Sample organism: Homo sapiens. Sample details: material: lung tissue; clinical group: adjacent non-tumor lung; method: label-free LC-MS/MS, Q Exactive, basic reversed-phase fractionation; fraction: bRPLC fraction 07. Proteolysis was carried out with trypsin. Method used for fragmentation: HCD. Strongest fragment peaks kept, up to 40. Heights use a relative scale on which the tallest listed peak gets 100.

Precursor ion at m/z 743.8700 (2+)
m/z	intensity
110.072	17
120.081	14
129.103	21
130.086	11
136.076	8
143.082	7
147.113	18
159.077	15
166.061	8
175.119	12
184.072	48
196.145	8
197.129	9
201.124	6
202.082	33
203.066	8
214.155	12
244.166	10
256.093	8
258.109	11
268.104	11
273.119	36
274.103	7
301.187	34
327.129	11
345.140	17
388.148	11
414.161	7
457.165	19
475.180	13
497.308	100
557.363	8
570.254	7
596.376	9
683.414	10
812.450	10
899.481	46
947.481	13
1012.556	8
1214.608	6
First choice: [Carbamyl]-SAADSISESVPVGPK
Estimated probability: 99%
Modifications: carbamylation on the N-terminus
Formula: C62H103N17O25
Monoisotopic mass: 1485.7311 Da
Explained intensity: 76%
Taxon: Homo sapiens
Precursor neutral mass: 1485.725 Da
Residues whose order the peaks leave open: S1-A2, P11-V12
Interpreted peaks:
  497.308 y5
  184.072 b2-H2O
  899.481 y9
  273.119 b3
  301.187 y3
  202.082 b2
  129.103 y1-H2O
  457.165 b5-H2O
  147.113 y1
  345.140 AADS internal
  475.180 b5
  130.086 y1-NH3
  258.109 AAD internal
  388.148 b4
  683.414 y7
  812.450 y8
  244.166 y2
  596.376 y6
  197.129 VP internal
  256.093 ADS-H2O internal
  203.066 DS internal
  570.254 b6-H2O
  274.103 ADS internal
  143.082 AA internal
  201.124 SI internal